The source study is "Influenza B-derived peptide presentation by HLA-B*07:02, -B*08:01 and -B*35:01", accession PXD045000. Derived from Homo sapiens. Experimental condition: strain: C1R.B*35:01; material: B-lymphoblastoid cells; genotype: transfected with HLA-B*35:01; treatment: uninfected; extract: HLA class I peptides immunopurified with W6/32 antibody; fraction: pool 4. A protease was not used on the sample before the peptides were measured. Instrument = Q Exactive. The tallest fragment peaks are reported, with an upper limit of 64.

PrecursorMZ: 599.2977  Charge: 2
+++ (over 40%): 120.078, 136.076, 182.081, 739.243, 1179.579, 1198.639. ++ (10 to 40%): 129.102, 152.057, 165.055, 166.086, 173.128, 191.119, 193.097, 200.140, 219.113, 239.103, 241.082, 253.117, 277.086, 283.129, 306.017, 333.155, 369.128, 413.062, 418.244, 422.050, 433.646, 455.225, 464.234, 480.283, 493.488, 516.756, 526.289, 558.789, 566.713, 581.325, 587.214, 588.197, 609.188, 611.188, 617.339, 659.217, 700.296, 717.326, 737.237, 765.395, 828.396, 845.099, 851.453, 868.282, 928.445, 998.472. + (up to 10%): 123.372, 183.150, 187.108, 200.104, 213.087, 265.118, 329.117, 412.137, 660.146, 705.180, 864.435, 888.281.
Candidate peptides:
#1 QAM[Oxidation]EELKVSF (firm, 99%)
Modifications: oxidation on M3
Calculated mass: 1196.5747 Da
Mass error: +5.1 ppm
Backbone bonds with an ion: 5 of 9
Protein: CAP-Gly domain-containing linker protein 1 (CLIP1, P30622)
Position in protein: 636-645
Peaks accounted for:
immonium F	120.078
y2	253.117
y1	166.086
b6-H2O	700.296
b5-NH3	588.197
b7-H2O	828.396
y4	480.283
b8-NH3	928.445
b8-H2O(2+)	464.234
b5-H2O	587.214
y7	851.453
b9(2+)	516.756
b2	200.104